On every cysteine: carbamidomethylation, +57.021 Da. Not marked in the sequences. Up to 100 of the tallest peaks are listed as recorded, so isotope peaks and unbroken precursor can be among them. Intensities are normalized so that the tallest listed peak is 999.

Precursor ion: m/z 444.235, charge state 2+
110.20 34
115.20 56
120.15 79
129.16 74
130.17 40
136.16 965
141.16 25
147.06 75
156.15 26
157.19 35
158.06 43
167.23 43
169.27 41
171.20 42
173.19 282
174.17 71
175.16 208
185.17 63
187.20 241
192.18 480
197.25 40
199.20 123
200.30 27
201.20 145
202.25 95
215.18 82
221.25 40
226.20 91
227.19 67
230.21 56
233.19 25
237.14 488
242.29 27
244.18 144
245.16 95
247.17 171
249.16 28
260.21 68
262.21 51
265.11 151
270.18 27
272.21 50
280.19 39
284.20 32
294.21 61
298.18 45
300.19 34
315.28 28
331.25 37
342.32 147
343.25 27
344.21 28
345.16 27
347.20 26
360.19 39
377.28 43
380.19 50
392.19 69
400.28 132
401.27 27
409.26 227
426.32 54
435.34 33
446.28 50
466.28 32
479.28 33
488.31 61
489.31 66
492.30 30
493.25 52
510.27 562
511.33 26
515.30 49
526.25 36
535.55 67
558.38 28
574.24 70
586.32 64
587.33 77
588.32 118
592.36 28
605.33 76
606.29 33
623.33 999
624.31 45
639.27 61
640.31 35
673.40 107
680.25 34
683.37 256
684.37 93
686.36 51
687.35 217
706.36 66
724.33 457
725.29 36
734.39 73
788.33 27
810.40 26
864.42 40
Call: YTLTFSR
Certainty: near certain
Backbone bonds with an ion: 6 of 6; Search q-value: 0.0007; Measured neutral mass: 886.455 Da; Order not shown by the fragments: none
Peaks accounted for: 175.16 = y1 | 262.21 = y2 | 409.26 = y3 | 510.27 = y4 | 623.33 = y5 | 724.33 = y6 | 265.11 = b2 | 479.28 = b4 | 158.06 = y1-NH3 | 244.18 = y2-H2O | 392.19 = y3-NH3 | 493.25 = y4-NH3 | 605.33 = y5-H2O | 706.36 = y6-H2O | 247.17 = b2-H2O | 360.19 = b3-H2O | 237.14 = a2 | 120.15 = F immonium | 511.33 = y4+i | 624.31 = y5+i | 725.29 = y6+i

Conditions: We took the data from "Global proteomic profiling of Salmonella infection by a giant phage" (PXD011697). In terms of species, the sample is from Salmonella phage SPN3US. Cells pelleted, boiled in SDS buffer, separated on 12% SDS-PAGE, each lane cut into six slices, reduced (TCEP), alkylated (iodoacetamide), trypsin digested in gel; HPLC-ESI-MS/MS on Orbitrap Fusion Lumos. The sample: material: cells; medium: M9CA medium with glucose. Protein digestion was performed with trypsin. Analysis was carried out on Orbitrap Fusion Lumos. Expect fragment mass errors of up to 0.5 m/z.